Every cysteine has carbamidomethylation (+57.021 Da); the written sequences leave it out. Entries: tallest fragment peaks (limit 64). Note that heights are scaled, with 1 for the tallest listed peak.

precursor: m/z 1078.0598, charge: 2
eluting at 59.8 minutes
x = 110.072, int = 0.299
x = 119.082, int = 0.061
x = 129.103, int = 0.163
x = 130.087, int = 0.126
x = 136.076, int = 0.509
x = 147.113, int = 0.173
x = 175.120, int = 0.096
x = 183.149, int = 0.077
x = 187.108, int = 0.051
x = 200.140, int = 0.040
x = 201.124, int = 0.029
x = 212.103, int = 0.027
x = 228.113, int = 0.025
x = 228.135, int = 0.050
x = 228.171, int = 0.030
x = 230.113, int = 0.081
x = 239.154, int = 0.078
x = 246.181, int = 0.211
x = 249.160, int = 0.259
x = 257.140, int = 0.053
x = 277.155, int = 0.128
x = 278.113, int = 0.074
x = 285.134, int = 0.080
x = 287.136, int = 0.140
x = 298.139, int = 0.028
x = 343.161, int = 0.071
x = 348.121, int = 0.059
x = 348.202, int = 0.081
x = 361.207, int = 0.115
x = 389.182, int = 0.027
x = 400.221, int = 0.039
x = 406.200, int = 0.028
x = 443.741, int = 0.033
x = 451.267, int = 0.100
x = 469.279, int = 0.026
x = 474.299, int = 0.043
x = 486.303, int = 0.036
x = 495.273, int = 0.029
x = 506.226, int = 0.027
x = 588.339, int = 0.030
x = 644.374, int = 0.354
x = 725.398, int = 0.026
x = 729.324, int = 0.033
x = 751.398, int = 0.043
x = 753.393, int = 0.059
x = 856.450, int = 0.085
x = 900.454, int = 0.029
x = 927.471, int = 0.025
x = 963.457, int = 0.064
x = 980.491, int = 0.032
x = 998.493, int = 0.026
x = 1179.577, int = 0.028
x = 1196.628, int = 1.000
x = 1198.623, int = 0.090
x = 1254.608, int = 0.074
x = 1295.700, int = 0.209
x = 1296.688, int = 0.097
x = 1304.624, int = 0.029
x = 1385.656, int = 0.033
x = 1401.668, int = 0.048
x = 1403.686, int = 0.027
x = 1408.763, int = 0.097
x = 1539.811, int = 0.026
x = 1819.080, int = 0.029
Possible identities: {"TQGLTDMIVPATAPDGTPITR": "high"}
Modified residues: none | Molecular formula: C92H155N25O32S | Mass error: +2.8 ppm | Share of listed intensity explained: 37% | Backbone bonds with an ion: 11 of 20 | Source protein: Leucine-rich repeat domain-containing protein (HMPREF9195_01438, A0AA87NLN1)
Assignments: y1 at 175.120; y4 at 486.303; y6 at 644.374; y8 at 856.450; y12 at 1196.628; y13 at 1295.700; y14 at 1408.763; y15 at 1539.811; b2 at 230.113; b3 at 287.136; b4 at 400.221; y4-NH3 at 469.279; b2-H2O at 212.103; b7-H2O at 729.324; TDM internal at 348.121

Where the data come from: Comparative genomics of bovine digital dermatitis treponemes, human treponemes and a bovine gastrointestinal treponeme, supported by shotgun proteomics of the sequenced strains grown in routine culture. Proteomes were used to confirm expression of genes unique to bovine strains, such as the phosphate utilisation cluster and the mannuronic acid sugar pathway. Conditions of this sample: material: cell pellet. Protease used: trypsin. The spectra were recorded on Q Exactive.